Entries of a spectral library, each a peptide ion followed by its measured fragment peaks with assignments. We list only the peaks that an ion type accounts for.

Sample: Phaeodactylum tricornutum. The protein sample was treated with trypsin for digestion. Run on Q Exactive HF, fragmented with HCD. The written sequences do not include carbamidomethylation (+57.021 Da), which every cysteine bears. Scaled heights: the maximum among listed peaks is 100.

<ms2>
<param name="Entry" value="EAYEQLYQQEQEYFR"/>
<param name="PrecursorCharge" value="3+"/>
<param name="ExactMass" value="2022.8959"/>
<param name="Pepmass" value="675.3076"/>
<masses>999.449 982.432 871.389 742.345 614.297 485.250 421.171 364.152 175.119 136.076 120.081 102.056 101.072</masses>
<heights>5 5 13 7 13 12 11 11 35 100 39 6 23</heights>
<annotation>"y7" "y7-17" "y6" "y5" "y4" "y3" "int YEQ" "b3" "y1" "imm. Y" "imm. F" "a1" "imm. Q"</annotation>
</ms2>
Reliability: 98%

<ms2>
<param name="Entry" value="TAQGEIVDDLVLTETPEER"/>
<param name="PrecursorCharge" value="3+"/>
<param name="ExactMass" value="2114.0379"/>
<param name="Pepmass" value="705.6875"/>
<masses>974.471 956.465 929.421 861.400 760.346 631.303 600.303 582.290 530.254 513.229 487.207 315.128 304.162 243.133 231.097 215.138 213.158 197.128 187.143 175.119 173.092 145.097 102.055 101.071</masses>
<heights>68 15 22 90 46 84 17 15 56 19 14 18 22 18 15 25 15 19 15 100 20 20 43 48</heights>
<annotation>"y8" "y8-18" "b9" "y7" "y6" "y5" "b6" "b6-18" "y4" "y4-17" "b5" "int QGE" "y2" "int EI" "int TE" "int LT" "int IV" "int LT-18" "int LT-28" "y1" "b2" "a2" "imm. E" "imm. Q"</annotation>
</ms2>
Reliability: 99%

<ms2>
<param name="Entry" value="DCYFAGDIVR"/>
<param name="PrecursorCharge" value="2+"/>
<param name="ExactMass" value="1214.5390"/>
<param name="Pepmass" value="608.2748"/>
<masses>940.484 777.425 630.359 559.321 387.271 276.065 248.069 219.115 175.119 136.076 129.066 120.081 101.071</masses>
<heights>32 39 48 22 30 49 12 6 42 100 30 48 20</heights>
<annotation>"y8" "y7" "y6" "y5" "y3" "b2" "a2" "int FA" "y1" "imm. Y" "int AG" "imm. F" "int AG-28"</annotation>
</ms2>
Reliability: 99%